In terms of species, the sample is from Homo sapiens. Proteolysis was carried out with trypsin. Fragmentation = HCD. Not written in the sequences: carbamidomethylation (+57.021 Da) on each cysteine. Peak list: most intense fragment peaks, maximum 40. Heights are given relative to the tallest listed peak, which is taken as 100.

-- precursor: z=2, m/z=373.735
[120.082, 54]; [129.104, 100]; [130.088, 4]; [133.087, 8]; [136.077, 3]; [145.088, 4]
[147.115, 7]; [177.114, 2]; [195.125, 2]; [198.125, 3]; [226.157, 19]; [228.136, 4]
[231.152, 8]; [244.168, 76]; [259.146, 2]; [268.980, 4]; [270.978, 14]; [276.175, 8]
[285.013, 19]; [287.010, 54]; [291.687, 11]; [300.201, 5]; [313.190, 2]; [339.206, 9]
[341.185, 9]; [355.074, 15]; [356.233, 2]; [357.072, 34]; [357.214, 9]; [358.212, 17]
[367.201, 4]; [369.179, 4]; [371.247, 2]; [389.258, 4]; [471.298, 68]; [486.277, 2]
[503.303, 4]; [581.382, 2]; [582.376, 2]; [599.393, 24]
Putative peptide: FKINPK
Match probability: 0.99
Mods: none; Molecular formula: C36H59N9O8; Monoisotopic mass: 745.4487 Da; Intensity explained: 68%; Bonds covered: 5 of 5
Fragment annotation: 120.08 (Imm-F); 129.10 (y1-H2O); 130.09 (y1-NH3); 147.12 (y1); 226.16 (y2-H2O); 228.14 (internal IN); 244.17 (y2); 259.15 (b2-NH3); 276.18 (b2); 291.69 (y5-NH3 2+); 300.20 (y5 2+); 341.19 (y3-NH3); 356.23 (internal KIN); 358.21 (y3); 371.25 (b3-H2O); 389.26 (b3); 471.30 (y4); 486.28 (b4-NH3); 503.30 (b4); 599.39 (y5)